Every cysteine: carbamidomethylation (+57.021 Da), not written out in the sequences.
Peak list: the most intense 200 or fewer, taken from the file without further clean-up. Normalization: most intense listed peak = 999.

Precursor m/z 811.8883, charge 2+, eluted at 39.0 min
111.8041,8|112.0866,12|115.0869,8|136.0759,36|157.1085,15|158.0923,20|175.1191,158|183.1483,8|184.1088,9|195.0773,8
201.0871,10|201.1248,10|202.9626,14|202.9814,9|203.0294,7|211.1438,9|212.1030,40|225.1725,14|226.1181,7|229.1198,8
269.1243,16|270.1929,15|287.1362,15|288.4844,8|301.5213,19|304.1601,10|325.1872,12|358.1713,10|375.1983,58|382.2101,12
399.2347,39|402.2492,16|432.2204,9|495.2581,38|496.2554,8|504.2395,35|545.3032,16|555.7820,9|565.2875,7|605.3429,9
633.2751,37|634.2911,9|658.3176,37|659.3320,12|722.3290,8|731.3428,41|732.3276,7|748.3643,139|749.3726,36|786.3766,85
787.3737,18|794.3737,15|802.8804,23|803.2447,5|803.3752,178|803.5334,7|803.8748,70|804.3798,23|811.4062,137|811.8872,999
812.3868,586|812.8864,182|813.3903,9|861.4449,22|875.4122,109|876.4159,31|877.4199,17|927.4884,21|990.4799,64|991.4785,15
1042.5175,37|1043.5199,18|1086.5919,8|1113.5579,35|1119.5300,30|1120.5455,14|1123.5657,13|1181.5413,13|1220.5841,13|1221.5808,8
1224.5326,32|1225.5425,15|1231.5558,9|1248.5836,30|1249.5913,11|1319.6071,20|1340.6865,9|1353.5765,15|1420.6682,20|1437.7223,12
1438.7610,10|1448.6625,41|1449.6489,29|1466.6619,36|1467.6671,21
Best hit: RLESFDLEEEAER
Probability correct: 0.99
PTMs: none; Elemental formula: C68H107N19O27; Monoisotopic mass: 1621.7584 Da; Error: +2.3 ppm; Intensity explained: 78%; Backbone bonds with an ion: 10 of 12; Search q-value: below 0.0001; Observed mass: 1621.762 Da
Identified fragments: 112.0866 (imm(R-NH3)), 157.1085 (y1-H2O), 158.0923 (y1-NH3), 175.1191 (y1), 201.0871 (int(EA)), 201.1248 (int(DL-CO)), 229.1198 (int(DL)), 270.1929 (b2), 287.1362 (y2-NH3), 304.1601 (y2), 358.1713 (y3-NH3), 375.1983 (y3), 382.2101 (b3-NH3), 399.2347 (b3), 504.2395 (y4), 633.2751 (y5), 731.3428 (b6-NH3), 748.3643 (b6), 749.3726 (b6 iso1), 802.8804 (prec-H2O++), 803.3752 (prec-NH3++), 803.8748 (prec-NH3++ iso1), 804.3798 (prec-NH3++ iso2), 811.8872 (prec++), 812.3868 (prec++ iso1), 812.8864 (prec++ iso2), 813.3903 (prec++ iso3), 861.4449 (b7), 875.4122 (y7), 876.4159 (y7 iso1), 877.4199 (y7 iso2), 990.4799 (b8), 991.4785 (b8 iso1), 1119.5300 (b9), 1220.5841 (a10), 1221.5808 (a10 iso1), 1224.5326 (y10), 1225.5425 (y10 iso1), 1231.5558 (b10-NH3), 1248.5836 (b10), 1249.5913 (b10 iso1), 1319.6071 (b11), 1353.5765 (y11), 1448.6625 (b12), 1466.6619 (y12), 1467.6671 (y12 iso1)

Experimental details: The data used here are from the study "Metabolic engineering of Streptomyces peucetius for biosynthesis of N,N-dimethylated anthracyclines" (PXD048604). This sample is of Streptomyces peucetius subsp. caesius origin. For digestion, trypsin was used. MS2 spectra: HCD, acquired on Q Exactive HF.